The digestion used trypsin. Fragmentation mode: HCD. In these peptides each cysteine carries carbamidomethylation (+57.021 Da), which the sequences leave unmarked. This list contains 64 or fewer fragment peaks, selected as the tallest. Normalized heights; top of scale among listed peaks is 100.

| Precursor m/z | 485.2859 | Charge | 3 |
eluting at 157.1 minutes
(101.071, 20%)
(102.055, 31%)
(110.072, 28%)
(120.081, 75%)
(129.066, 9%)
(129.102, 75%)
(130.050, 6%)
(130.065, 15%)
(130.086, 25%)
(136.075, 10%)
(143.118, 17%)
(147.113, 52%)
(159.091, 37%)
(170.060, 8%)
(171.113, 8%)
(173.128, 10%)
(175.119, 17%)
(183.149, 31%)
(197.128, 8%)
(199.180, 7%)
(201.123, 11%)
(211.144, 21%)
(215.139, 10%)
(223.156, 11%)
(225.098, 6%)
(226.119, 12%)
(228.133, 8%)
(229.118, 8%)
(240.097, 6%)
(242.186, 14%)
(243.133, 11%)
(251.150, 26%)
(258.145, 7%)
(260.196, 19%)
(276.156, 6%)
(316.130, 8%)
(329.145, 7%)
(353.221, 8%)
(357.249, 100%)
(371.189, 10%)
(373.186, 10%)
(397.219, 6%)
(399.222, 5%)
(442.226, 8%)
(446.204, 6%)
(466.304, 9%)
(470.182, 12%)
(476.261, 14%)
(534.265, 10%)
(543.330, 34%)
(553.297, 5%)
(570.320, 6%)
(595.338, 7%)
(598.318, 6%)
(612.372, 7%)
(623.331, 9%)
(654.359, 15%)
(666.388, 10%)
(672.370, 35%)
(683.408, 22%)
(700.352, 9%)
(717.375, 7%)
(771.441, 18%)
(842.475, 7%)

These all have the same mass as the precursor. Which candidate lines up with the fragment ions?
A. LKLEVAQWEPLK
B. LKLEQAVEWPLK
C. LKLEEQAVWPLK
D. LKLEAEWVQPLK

Chosen: B (LKLEQAVEWPLK).

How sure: 99%
What each peak is:
imm(Q)	101.07
imm(E)	102.06
y1-H2O	129.10
y1-NH3	130.09
y1	147.11
imm(W)	159.09
b2	242.19
y2	260.20
int. EQA	329.15
y3	357.25
int. LEQ	371.19
int. LEQA	442.23
b4-H2O	466.30
y4	543.33
y10-NH3^2+	598.32
b5	612.37
b6-NH3	666.39
y5	672.37
b6	683.41
y6	771.44
y7	842.48